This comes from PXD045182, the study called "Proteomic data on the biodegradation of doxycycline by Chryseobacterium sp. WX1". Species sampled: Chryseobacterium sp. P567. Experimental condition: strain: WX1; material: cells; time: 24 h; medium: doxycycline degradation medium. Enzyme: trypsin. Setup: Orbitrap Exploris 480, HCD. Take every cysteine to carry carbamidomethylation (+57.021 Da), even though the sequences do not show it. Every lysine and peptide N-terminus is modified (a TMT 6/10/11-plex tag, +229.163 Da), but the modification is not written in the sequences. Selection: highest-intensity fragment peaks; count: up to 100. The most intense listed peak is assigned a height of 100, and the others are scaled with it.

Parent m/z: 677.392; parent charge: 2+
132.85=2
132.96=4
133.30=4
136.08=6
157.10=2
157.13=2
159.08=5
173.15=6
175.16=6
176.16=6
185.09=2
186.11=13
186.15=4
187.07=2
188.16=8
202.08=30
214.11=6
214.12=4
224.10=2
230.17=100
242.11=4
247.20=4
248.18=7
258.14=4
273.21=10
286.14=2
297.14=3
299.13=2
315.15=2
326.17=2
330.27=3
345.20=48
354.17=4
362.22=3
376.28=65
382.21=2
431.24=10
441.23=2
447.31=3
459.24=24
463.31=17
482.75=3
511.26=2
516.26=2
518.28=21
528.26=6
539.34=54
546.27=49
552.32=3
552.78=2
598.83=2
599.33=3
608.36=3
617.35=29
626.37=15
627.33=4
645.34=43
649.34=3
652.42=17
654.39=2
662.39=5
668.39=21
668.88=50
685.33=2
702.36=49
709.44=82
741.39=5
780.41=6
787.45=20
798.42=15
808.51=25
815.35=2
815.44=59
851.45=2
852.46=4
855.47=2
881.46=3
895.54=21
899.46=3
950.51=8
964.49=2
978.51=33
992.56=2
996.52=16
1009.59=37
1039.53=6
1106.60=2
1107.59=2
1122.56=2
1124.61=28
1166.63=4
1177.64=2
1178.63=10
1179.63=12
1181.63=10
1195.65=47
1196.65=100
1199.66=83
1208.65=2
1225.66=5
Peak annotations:
| m/z | ion |
|---|---|
| 376.28 | y1 +K |
| 539.34 | y2 +Y |
| 652.42 | y3 +L |
| 709.44 | y4 +G |
| 808.51 | y5 +V |
| 895.54 | y6 +S |
| 1009.59 | y7 +N |
| 345.20 | b1 +D |
| 459.24 | b2 +N |
| 546.27 | b3 +S |
| 645.34 | b4 +V |
| 702.36 | b5 +G |
| 815.44 | b6 +L |
| 978.51 | b7 +Y |
| 992.56 | y7-NH3 |
| 441.23 | b2-H2O |
| 528.26 | b3-H2O |
| 627.33 | b4-H2O |
| 685.33 | b5-NH3 |
| 798.42 | b6-NH3 |
| 431.24 | a2 |
| 518.28 | a3 |
| 617.35 | a4 |
| 787.45 | a6 |
| 950.51 | a7 |
| 668.39 | precursor-H2O^2 |
| 668.88 | precursor-NH3^2 |
| 157.10 | VG internal |
| 136.08 | Y immonium |
| 230.17 | tag ion |
Best candidate: DNSVGLYK
ID confidence: almost certain
Formula: C55[13C]8H102N12[15N]2O18
Theoretical neutral mass: 1352.7706 Da
Cleavages seen: 7 of 7
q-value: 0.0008
Measured neutral mass: 1352.769 Da